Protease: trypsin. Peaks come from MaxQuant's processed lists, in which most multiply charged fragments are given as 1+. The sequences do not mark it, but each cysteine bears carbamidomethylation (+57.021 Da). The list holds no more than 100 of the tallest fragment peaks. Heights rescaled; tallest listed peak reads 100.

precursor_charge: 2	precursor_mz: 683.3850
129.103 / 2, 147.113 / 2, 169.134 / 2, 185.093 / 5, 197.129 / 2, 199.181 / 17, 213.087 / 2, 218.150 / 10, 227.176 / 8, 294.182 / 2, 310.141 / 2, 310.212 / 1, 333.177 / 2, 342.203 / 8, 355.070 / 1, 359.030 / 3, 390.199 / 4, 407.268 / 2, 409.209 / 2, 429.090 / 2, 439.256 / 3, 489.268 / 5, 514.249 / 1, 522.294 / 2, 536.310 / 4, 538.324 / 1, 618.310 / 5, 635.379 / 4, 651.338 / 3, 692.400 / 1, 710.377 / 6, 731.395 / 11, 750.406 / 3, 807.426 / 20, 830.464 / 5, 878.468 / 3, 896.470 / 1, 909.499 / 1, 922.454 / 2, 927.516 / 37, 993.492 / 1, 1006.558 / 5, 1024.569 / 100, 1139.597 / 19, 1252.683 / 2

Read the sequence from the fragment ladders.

The 2+ precursor at m/z 683.3850 corresponds to a neutral mass of 1364.755 Da.

From the C-terminus, the y series, with water plus one proton (19.018) as its origin:
y1 147.113: +128.095 = K
y2 218.150: +71.037 = A
y3 333.177: +115.027 = a gap consistent with D
y4 390.199: +57.022 = G
y5 489.268: +99.069 = V
y6 618.310: +129.042 = E
y7 731.395: +113.085 = L/I
y8 830.464: +99.069 = V
y9 927.516: +97.052 = P
y10 1024.569: +97.053 = P
y11 1139.597: +115.028 = D
y12 1252.683: +113.086 = L/I
Going from the last y ion to the whole peptide (MH+): 113.08 = L/I

The b series is read from the N-terminus and starts from a proton (1.007):
b2 227.176: +226.169 = a gap consistent with L/I + L/I
b3 342.203: +115.027 = D
b4 439.256: +97.053 = P
b5 536.310: +97.054 = P
b6 635.379: +99.069 = V

These singly charged ions give only part of the sequence: LLDPPVLEVG{115.027}AK. Any L could be I.

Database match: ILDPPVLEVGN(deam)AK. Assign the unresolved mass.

115.027: N(deam), 115.027 by calculation
Whole peptide: calculated 1364.755 Da, measured 1364.755.

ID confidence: 0.99
Interpreted peaks: y(1) (147.113) | y(2) (218.150) | y(3) (333.177) | y(4) (390.199) | y(5) (489.268) | y(6) (618.310) | y(7) (731.395) | y(8) (830.464) | y(9) (927.516) | y(10) (1024.569) | y(11) (1139.597) | y(12) (1252.683) | b(2) (227.176) | b(3) (342.203) | b(4) (439.256) | b(5) (536.310) | b(6) (635.379) | y(1)-H2O (129.103) | y(9)-H2O (909.499) | y(10)-H2O (1006.558) | a(2) (199.181) | int PV-CO (169.134) | int DP-CO (185.093) | int PV (197.129) | int DP (213.087) | int PPV (294.182) | int DPP (310.141) | int PVL (310.212) | int PPVL (407.268) | int DPPV (409.209) | int PVLEV (538.324)